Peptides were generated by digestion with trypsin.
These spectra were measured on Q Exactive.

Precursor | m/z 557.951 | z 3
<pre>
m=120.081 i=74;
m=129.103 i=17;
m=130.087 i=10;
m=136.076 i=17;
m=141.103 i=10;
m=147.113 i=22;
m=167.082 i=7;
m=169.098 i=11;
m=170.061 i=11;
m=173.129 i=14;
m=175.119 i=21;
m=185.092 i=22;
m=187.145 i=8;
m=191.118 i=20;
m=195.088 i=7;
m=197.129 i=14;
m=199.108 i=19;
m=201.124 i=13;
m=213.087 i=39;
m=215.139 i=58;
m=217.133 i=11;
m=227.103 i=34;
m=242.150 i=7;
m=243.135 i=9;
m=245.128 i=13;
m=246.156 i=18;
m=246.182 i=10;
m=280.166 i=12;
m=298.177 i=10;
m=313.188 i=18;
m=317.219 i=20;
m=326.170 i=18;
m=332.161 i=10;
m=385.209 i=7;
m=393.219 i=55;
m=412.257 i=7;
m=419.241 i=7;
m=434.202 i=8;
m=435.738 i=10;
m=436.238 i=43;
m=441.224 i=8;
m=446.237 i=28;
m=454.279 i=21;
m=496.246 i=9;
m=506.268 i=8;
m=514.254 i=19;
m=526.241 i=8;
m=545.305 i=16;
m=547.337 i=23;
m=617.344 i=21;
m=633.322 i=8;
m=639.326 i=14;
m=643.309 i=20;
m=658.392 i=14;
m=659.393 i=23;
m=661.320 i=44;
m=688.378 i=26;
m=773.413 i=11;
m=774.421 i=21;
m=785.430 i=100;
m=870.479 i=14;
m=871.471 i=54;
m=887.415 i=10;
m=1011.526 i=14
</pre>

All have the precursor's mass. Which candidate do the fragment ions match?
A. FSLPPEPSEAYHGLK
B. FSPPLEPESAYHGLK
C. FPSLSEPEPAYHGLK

FPSLSEPEPAYHGLK, option C.

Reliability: 99%
Peaks accounted for: F immonium 120.08, y1-H2O 129.10, y1-NH3 130.09, Y immonium 136.08, y1 147.11, a2 217.13, b2 245.13, PSL-H2O internal 280.17, PSL internal 298.18, y3 317.22, b3 332.16, PSLS internal 385.21, y7²⁺ 393.22, y4 454.28, y9²⁺ 506.27, PSLSE internal 514.25, PAYHG internal 526.24, y5 617.34, a6 633.32, PAYHGL internal 639.33, b6-H2O 643.31, b6 661.32, y6 688.38, y7 785.43, b8 887.42, y9 1011.53
Probable second peptide in the scan: EIPDLVAEAR (2+), giving y1 175.12, b2 243.14, y2 246.16, y4 446.24, y5 545.31, y6 658.39, y7 773.41